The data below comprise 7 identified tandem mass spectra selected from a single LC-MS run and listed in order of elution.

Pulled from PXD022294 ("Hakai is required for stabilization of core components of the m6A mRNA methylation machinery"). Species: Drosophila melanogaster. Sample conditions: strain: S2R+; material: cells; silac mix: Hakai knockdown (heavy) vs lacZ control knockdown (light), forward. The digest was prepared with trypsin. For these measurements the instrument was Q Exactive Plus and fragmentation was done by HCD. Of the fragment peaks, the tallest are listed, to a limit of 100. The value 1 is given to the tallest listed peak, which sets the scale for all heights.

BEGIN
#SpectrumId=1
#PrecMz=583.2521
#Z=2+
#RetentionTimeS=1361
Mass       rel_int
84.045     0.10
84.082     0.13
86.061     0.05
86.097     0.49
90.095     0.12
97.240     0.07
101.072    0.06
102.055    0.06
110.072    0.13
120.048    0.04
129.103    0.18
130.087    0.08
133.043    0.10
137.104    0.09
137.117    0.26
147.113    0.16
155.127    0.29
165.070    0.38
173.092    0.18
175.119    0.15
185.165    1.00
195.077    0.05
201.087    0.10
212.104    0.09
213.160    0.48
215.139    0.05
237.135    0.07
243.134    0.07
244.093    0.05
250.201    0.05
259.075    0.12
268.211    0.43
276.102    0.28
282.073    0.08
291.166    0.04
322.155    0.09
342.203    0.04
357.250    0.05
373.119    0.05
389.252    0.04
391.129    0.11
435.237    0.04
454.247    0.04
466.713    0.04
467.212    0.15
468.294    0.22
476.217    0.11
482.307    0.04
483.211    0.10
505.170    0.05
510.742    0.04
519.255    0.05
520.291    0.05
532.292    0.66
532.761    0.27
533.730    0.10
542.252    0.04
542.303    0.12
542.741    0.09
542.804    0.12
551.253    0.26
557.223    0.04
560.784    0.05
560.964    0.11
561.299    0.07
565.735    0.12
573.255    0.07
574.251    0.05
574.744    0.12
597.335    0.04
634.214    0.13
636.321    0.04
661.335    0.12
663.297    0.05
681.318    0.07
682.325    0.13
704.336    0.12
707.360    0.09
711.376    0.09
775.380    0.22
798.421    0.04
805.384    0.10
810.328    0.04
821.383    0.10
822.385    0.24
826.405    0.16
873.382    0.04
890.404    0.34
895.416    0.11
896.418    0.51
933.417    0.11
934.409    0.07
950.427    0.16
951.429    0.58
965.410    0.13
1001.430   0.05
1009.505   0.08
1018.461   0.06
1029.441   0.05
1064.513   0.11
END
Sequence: M[+15.9949]QDNEPLM[+15.9949]R
How sure: 99%
Modified residues: oxidation on M1 and oxidation on M8; Protein match: Signal recognition particle receptor subunit alpha homolog (SrpRalpha, Q9U5L1); Residues: 502-510; Residues whose order the peaks leave open: none
Peak assignments:
532.29  y4
86.10  imm(L/I)
890.40  y7
276.10  b2
551.25  precursor-CH4SO²⁺
468.29  y4-CH4SO
775.38  y6
826.41  y7-CH4SO
175.12  y1
634.21  b5
661.34  y5
574.74  precursor-NH3²⁺
259.08  b2-NH3
391.13  b3
84.05  imm(E-H2O)
212.10  b2-CH4SO
711.38  y6-CH4SO
322.16  y2
102.06  imm(E)
1018.46  y8
101.07  imm(Q)
1001.43  y8-NH3
373.12  b3-H2O
505.17  b4
574.25  precursor-H2O²⁺
120.05  a1
435.24  y3
873.38  y7-NH3
597.34  y5-CH4SO
Probable co-eluting peptide: VLEDADMNKK (2+), giving y1 147.11, b2 213.16, b3 342.20, y3 389.25, y4 520.29, y7 821.38, y8 950.43

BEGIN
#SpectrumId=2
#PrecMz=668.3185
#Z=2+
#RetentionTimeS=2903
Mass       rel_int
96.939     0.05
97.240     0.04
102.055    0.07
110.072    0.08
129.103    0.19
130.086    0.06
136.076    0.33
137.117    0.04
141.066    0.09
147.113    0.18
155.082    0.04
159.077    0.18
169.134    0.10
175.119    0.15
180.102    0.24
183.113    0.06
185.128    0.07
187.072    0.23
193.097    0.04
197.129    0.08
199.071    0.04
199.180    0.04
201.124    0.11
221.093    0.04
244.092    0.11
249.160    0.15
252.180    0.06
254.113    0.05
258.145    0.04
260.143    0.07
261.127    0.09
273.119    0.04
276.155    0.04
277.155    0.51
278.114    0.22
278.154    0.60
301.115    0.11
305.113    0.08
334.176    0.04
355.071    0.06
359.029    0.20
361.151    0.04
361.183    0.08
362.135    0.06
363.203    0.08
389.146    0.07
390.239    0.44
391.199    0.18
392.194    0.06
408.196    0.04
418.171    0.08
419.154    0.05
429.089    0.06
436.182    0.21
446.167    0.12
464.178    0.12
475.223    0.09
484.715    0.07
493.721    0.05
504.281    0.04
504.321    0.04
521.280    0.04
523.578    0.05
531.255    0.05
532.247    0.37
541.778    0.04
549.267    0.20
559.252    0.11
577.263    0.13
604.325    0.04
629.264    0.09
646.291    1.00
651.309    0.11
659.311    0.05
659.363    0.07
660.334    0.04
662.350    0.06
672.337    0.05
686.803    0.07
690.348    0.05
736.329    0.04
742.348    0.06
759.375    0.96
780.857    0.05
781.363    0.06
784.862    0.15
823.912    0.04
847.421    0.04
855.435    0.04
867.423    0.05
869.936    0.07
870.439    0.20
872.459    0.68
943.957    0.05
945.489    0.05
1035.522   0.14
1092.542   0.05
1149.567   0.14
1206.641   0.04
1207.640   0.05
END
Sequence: GEGGYLINGNGER
How sure: 99%
Modified residues: none; Protein match: Succinate dehydrogenase [ubiquinone] flavoprotein subunit, mitochondrial (SdhA, Q94523); Residues: 310-322; Residues whose order the peaks leave open: G1-E2, G11-E12
Peak assignments:
646.29  y6
759.38  y7
872.46  y8
277.16  internal YL
390.24  internal YLI
532.25  y5
136.08  imm(Y)
187.07  b2
278.11  internal GGY
436.18  a5
549.27  a6
391.20  internal GGYL
159.08  a2
175.12  y1
249.16  internal YL-CO
1149.57  y11
1035.52  y9
577.26  b6
464.18  b5
446.17  b5-H2O
559.25  b6-H2O
244.09  b3
301.12  b4
629.26  y6-NH3
475.22  y4
361.18  y3
102.06  imm(E)
662.35  a7
742.35  y7-NH3
1092.54  y10
659.31  precursor-H2O²⁺
672.34  b7-H2O
690.35  b7
334.18  internal GYL
273.12  a4
504.28  internal YLIN
221.09  internal GY
193.10  internal GY-CO
855.44  y8-NH3

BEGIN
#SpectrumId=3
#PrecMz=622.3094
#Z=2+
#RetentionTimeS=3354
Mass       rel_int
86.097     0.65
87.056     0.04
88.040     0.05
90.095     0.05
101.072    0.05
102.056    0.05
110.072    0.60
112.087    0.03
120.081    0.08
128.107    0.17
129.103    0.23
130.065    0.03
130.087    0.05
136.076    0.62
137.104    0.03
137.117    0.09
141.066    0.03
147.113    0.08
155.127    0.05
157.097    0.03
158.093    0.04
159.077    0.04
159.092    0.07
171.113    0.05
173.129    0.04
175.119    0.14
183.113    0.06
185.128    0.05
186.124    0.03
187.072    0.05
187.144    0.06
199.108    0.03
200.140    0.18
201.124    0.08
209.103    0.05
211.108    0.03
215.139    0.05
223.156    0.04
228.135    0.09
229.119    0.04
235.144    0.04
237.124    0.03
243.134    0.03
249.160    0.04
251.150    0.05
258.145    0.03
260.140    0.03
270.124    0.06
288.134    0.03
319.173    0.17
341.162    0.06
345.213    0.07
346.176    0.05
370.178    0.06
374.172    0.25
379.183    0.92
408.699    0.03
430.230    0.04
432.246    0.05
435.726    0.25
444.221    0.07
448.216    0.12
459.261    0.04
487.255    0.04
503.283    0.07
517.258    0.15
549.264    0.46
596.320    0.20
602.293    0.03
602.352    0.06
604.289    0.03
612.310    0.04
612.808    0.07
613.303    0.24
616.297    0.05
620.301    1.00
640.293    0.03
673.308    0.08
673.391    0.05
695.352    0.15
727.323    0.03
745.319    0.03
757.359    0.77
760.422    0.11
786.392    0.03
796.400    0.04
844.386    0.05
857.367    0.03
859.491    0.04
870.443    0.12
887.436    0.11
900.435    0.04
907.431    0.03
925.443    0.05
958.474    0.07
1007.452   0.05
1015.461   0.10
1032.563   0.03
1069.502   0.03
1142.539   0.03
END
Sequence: [-17.0265]-QVYLHATEGSR
How sure: 99%
Modified residues: cyclisation to pyroglutamate on the N-terminus; Residues whose order the peaks leave open: Q1-V2, G9-S10
Peak assignments:
620.30  y6
379.18  y7²⁺
757.36  y7
86.10  imm(L/I)
136.08  imm(Y)
110.07  imm(H)
549.26  y5
374.17  b3
435.73  y8²⁺
613.30  precursor-H2O²⁺
319.17  y3
517.26  y9²⁺
695.35  b6
175.12  y1
870.44  y8
448.22  y4
370.18  y7-H2O²⁺
183.11  a2
101.07  imm(Q)
251.15  internal LH
925.44  b8
102.06  imm(E)
187.07  internal EG
209.10  internal HA
346.18  a3
159.08  internal EG-CO
223.16  internal LH-CO
487.26  b4
796.40  b7
459.26  a4
158.09  y1-NH3
602.29  y6-H2O
211.11  b2
907.43  b8-H2O
1069.50  b10
112.09  imm(R-NH3)

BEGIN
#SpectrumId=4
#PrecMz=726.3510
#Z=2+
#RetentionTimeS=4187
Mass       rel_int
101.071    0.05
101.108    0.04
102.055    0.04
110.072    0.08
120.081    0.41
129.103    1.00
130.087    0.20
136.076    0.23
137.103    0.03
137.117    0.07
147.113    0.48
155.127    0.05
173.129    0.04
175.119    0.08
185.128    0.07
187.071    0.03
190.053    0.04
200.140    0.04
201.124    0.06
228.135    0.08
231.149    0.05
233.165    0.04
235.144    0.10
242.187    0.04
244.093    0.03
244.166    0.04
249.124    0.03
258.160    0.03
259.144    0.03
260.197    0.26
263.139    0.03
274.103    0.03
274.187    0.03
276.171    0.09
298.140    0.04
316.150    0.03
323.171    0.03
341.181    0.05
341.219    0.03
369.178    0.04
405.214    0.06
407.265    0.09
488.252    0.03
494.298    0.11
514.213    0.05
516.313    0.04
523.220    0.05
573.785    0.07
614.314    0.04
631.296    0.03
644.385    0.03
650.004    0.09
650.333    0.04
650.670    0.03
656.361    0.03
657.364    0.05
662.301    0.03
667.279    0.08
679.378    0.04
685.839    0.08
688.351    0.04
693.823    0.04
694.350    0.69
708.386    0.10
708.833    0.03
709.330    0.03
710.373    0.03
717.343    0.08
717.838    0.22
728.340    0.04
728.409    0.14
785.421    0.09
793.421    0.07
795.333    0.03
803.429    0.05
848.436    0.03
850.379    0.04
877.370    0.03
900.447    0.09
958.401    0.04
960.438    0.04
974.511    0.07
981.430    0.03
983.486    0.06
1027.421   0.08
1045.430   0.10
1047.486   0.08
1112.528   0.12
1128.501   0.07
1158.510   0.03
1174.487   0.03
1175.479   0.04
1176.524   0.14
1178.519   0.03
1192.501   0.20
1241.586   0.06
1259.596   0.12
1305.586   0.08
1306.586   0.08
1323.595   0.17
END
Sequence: KFEM[+15.9949]DQYSFIK
How sure: 99%
Modified residues: oxidation on M4; Protein match: type I protein arginine methyltransferase (Art3, Q9VFB3); Residues: 83-93; Residues whose order the peaks leave open: none
Peak assignments:
129.10  y1-H2O
694.35  precursor-CH4SO²⁺
147.11  y1
120.08  imm(F)
260.20  y2
136.08  imm(Y)
717.84  precursor-NH3²⁺
130.09  y1-NH3
1192.50  b9
1323.60  y10
1176.52  y9
1259.60  y10-CH4SO
1112.53  y9-CH4SO
494.30  y4
1045.43  b8
785.42  y6
407.27  y3
276.17  b2
900.45  y7
1047.49  y8
1306.59  b10+i
717.34  precursor-H2O²⁺
1027.42  b8-H2O
1305.59  b10
667.28  b5
1128.50  b9-CH4SO
983.49  y8-CH4SO
405.21  b3
1241.59  b10-CH4SO
523.22  b8²⁺
101.07  imm(Q)
514.21  b8-H2O²⁺
657.36  y5
101.11  a1
102.06  imm(E)
958.40  b7
1175.48  b9-NH3
242.19  y2-H2O
1174.49  b9-H2O
244.09  internal DQ
488.25  b4-CH4SO
795.33  b6
662.30  y10²⁺
1158.51  y9-H2O
258.16  b2-H2O
259.14  b2-NH3
981.43  b8-CH4SO

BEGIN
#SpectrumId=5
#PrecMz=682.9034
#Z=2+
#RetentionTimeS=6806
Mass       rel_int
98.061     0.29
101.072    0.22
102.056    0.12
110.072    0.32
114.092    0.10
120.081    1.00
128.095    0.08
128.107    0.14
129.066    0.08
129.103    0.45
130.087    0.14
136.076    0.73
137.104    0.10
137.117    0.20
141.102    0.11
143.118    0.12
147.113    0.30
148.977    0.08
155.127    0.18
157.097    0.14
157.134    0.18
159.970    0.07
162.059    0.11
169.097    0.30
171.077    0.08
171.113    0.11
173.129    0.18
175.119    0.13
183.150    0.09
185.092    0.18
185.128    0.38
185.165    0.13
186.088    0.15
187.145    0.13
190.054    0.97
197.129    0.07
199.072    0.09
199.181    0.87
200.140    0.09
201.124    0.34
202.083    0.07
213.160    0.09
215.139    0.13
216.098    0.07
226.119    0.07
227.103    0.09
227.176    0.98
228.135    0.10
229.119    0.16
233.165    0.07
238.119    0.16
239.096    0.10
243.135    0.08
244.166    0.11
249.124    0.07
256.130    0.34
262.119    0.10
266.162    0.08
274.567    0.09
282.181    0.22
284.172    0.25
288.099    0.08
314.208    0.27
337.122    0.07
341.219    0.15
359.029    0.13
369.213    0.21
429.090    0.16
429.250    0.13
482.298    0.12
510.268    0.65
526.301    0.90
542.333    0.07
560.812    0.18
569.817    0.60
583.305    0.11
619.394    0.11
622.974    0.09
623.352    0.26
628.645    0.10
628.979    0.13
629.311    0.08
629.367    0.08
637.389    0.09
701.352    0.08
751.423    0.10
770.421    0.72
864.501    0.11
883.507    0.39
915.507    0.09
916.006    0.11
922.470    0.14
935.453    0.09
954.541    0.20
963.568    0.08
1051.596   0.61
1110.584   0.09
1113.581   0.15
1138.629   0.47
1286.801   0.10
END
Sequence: LLSPAIFLPEHK
How sure: 99%
Modified residues: none; Residues whose order the peaks leave open: P9-E10
Peak assignments:
120.08  imm(F)
227.18  b2
526.30  y9²⁺
199.18  a2
770.42  y6
510.27  y4
1051.60  y9
569.82  y10²⁺
1138.63  y10
129.10  y1-H2O
883.51  y7
185.13  internal AI
256.13  internal SPA
201.12  internal LS
110.07  imm(H)
147.11  y1
169.10  internal PA
314.21  b3
623.35  y5
284.17  y2
282.18  internal PAI
369.21  internal LSPA
954.54  y8
173.13  internal LS-CO
185.09  internal SP
157.13  internal AI-CO
560.81  y10-H2O²⁺
238.12  internal SPA-H2O
130.09  y1-NH3
157.10  internal SP-CO
429.25  internal PAIF
102.06  imm(E)
482.30  b5
141.10  internal PA-CO
227.10  internal PE
266.16  y2-H2O
542.33  internal PAIFL

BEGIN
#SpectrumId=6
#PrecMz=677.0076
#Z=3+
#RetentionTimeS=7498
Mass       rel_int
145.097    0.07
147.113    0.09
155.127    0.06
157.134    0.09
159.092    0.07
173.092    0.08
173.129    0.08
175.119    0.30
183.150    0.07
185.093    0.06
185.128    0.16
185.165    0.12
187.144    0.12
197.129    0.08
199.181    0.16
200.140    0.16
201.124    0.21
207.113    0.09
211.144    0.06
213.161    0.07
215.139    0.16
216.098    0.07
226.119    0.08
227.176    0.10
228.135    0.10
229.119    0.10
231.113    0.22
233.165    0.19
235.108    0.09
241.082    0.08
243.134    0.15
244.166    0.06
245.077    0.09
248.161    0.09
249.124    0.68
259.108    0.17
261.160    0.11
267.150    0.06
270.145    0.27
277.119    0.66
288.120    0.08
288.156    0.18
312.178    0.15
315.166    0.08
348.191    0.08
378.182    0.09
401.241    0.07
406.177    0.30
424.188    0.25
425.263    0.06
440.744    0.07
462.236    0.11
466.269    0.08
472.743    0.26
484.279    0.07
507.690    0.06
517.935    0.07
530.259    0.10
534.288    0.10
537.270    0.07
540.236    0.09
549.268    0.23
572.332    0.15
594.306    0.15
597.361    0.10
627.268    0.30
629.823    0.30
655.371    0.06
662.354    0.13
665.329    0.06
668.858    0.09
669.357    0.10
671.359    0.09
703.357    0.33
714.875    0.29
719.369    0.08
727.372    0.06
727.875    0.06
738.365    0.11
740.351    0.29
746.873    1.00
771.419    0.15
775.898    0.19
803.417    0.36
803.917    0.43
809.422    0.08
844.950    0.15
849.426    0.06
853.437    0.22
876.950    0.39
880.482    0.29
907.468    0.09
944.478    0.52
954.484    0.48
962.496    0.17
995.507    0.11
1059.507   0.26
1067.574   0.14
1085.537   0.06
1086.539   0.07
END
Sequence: EFFLSFAKDPQM[+15.9949]FIHR
How sure: 99%
Modified residues: oxidation on M12; Protein match: Brahma-associated protein of 60 kDa (Bap60, Q9VYG2); Residues: 439-454; Residues whose order the peaks leave open: E1-F2, P10-Q11
Peak assignments:
746.87  y12²⁺
249.12  a2
277.12  b2
944.48  y7
803.92  y13²⁺+i
876.95  y14²⁺
803.42  y13²⁺
703.36  y11²⁺
406.18  b3-H2O
175.12  y1
629.82  y10²⁺
714.88  y12-CH4SO²⁺
880.48  y7-CH4SO
472.74  y7²⁺
1059.51  y8
424.19  b3
201.12  internal LS
233.17  internal FL-CO
259.11  b2-H2O
200.14  internal AK
312.18  y2
844.95  y14-CH4SO²⁺
572.33  y4
594.31  y9²⁺
771.42  y13-CH4SO²⁺
261.16  internal FL
738.37  y12-NH3²⁺
462.24  internal FAKD
995.51  y8-CH4SO
530.26  y8²⁺
235.11  internal SF
207.11  internal SF-CO
671.36  y11-CH4SO²⁺
173.13  internal LS-CO
719.37  y5
348.19  internal FLS
315.17  internal AKD
226.12  internal PQ
1086.54  b9+i
440.74  y7-CH4SO²⁺
537.27  b4
655.37  y5-CH4SO
425.26  y3
1085.54  b9

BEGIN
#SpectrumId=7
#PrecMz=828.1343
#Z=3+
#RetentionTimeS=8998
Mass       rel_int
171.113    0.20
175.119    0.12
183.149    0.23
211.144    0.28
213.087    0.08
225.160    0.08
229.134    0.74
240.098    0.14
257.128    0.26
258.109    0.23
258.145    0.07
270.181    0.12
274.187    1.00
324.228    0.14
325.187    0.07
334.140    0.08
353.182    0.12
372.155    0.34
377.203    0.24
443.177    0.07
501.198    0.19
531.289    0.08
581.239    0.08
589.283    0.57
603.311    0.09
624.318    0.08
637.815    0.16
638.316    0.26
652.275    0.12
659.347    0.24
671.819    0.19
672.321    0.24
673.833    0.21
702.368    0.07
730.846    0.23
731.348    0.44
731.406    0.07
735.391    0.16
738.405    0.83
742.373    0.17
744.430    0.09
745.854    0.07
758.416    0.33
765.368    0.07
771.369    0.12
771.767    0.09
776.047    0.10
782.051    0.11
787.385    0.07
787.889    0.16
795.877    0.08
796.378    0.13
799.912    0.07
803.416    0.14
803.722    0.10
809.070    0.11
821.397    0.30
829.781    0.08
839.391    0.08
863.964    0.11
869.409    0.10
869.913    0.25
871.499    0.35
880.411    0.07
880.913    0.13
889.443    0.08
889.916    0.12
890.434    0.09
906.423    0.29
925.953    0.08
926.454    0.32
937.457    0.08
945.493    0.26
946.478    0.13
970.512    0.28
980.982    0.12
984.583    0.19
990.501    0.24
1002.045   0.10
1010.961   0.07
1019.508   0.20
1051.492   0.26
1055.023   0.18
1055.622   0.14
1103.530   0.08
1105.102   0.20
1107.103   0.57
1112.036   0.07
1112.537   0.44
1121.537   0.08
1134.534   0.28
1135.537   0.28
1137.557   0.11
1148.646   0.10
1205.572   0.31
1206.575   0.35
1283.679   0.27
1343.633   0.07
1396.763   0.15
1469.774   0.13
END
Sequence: GLVPLIYKEPGLGDWLKDVDVR
How sure: 99%
Modified residues: none; Protein match: Pyruvate kinase (Pyk, O62619); Residues: 470-491; Residues whose order the peaks leave open: G1-L2, P4-I6, P10-L16, D18-D20
Peak assignments:
274.19  y2
738.41  y19³⁺
1107.10  y19²⁺
945.49  y16²⁺
171.11  b2
1105.10  b20²⁺
735.39  y13²⁺
1469.77  y13
270.18  b3
175.12  y1
863.96  y15²⁺
603.31  y5
731.41  y6
799.91  y14²⁺